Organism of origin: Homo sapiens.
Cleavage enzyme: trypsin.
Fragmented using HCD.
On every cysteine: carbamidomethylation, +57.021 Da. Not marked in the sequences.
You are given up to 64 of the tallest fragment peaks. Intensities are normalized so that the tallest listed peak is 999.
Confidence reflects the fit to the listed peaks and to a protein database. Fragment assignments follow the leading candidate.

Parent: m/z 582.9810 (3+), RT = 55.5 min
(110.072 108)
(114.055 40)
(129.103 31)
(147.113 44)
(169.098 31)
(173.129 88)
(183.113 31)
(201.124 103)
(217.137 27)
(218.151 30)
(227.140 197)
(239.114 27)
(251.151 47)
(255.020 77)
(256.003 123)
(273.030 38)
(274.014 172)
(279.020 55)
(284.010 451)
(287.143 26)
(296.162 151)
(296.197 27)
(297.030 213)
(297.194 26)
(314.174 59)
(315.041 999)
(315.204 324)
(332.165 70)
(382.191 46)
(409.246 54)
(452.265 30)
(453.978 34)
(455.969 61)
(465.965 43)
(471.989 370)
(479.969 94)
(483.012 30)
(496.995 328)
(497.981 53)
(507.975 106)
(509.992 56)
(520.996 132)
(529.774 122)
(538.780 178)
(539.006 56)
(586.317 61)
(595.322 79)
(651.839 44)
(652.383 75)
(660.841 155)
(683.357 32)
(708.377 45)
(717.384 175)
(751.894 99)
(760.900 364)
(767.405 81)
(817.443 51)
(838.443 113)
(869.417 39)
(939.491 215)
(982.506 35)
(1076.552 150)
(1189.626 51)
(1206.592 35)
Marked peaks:
m/z 147.113: y(1)
m/z 218.151: y(2)
m/z 315.204: y(3)
m/z 452.265: y(4)
m/z 652.383: y(6)
m/z 767.405: y(7)
m/z 838.443: y(8)
m/z 939.491: y(9)
m/z 1076.552: y(10)
m/z 538.780: y(10)++
m/z 1189.626: y(11)
m/z 595.322: y(11)++
m/z 660.841: y(12)++
m/z 717.384: y(13)++
m/z 760.900: y(14)++
m/z 817.443: y(15)++
m/z 114.055: b(1)
m/z 227.140: b(2)
m/z 314.174: b(3)
m/z 129.103: y(1)-H2O
m/z 201.124: y(2)-NH3
m/z 297.194: y(3)-H2O
m/z 529.774: y(10)-H2O++
m/z 586.317: y(11)-H2O++
m/z 651.839: y(12)-H2O++
m/z 708.377: y(13)-H2O++
m/z 751.894: y(14)-H2O++
m/z 296.162: b(3)-H2O
m/z 409.246: b(4)-H2O
m/z 169.098: internal PA
m/z 239.114: internal HT
m/z 251.151: internal LH
m/z 332.165: internal SLM
m/z 382.191: internal MLH
m/z 110.072: immonium H
Best hit: (ac)-ALSLMLHTADISHPAK
How sure: 99%
Also possible: none found
Modified residues: acetylation on the N-terminus
Taxon: Homo sapiens
Measured neutral mass: 1745.921 Da
Order not shown by the fragments: I11-S12